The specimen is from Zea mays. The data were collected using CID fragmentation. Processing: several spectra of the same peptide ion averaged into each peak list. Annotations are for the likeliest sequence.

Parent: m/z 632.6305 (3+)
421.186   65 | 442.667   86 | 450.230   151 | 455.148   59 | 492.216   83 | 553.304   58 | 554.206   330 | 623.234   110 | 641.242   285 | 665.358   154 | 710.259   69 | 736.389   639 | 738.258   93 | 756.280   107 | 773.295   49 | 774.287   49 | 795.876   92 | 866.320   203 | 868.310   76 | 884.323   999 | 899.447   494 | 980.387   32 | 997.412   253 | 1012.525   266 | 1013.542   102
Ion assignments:
- y6, 665.358
- y7, 736.389
- y8, 899.447
- y8^2, 450.230
- y9, 1012.525
- b4, 455.148
- b5, 554.206
- b6, 641.242
- b7, 756.280
- b8, 884.323
- b8^2, 442.667
- b9, 997.412
- b6-H2O, 623.234
- b7-H2O, 738.258
- b8-H2O, 866.320
- b9-NH3, 980.387
- y9 isotope, 1013.542
Putative IDs: {"DHSDVSN[+0.9840]QLYANYAIGK": "high"}
Modifications: deamidation on N7
Theoretical neutral mass: 1894.8697 Da
Backbone bonds with an ion: 8 of 16
Order not fixed by the main ion series: D1-D4, N12-K17